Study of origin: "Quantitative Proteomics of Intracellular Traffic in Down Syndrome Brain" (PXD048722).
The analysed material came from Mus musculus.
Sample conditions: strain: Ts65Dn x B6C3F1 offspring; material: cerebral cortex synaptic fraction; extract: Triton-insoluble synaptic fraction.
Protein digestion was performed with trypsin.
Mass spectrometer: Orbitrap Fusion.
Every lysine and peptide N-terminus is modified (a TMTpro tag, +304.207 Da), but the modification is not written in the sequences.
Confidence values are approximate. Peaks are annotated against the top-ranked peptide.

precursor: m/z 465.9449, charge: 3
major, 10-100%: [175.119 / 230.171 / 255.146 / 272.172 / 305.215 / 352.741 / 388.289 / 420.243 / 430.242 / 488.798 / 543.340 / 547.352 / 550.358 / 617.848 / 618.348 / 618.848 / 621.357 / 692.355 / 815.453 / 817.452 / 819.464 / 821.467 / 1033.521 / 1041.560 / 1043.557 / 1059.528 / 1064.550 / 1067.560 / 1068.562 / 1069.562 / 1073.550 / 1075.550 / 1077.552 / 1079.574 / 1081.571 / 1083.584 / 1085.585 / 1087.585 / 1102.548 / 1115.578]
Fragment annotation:
175.119 y1
255.146 y2-NH3
272.172 y2
305.215 cleaved tag
420.243 b1
430.242 y4
488.798 y6^2
Peptide: DNKGTPR, probability 95%
Mods: only the fixed ones
Calculated monoisotopic mass: 1394.8127 Da
Precursor error: +0.1 ppm
Share of listed intensity explained: 20%
Bonds covered: 4 of 6
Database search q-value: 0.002
Protein: Hexokinase-1 (Hk1, P17710)
Location: 455-461
Species: Mus musculus
Neutral mass: 1394.813 Da
Order not shown by the fragments: N2-K3, G4-T5